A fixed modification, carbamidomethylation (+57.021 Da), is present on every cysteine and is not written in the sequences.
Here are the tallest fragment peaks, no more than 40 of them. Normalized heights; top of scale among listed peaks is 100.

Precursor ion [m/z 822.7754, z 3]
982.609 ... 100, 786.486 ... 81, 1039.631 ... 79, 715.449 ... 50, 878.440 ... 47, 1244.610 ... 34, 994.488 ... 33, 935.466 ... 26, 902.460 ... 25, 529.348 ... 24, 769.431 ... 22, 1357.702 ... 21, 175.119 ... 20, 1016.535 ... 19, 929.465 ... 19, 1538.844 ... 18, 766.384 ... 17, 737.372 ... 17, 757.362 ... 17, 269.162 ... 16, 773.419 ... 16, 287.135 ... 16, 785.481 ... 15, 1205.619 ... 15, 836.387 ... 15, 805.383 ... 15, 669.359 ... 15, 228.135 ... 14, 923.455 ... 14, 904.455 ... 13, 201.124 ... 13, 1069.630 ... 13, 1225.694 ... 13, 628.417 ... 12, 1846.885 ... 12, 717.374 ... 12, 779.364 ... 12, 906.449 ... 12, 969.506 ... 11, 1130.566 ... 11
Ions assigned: 175.119: y1 +R; 529.348: y5; 628.417: y6 +V; 715.449: y7 +S; 786.486: y8 +A; 982.609: y10 +PV; 1039.631: y11 +G; 769.431: y16²⁺; 201.124: b2 +LS; 669.359: b6; 269.162: int. PK[Carbamyl]
Candidate sequences:
1) LSEAPK[Carbamyl]PYPAGSWGPVASVALVAR (prob. 0.40)

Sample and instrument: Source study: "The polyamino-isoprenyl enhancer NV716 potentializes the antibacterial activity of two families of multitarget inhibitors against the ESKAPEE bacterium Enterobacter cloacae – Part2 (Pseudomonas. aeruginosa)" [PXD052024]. Species: Pseudomonas aeruginosa BWHPSA046. Sample details: strain: PAO1; material: total cell lysate; extract: streptavidin enrichment of desthiobiotin-clicked proteins. Proteolysis was carried out with trypsin. The instrument was Q Exactive Plus. Where isotope peaks gave a fragment's charge, it was converted to its singly charged m/z.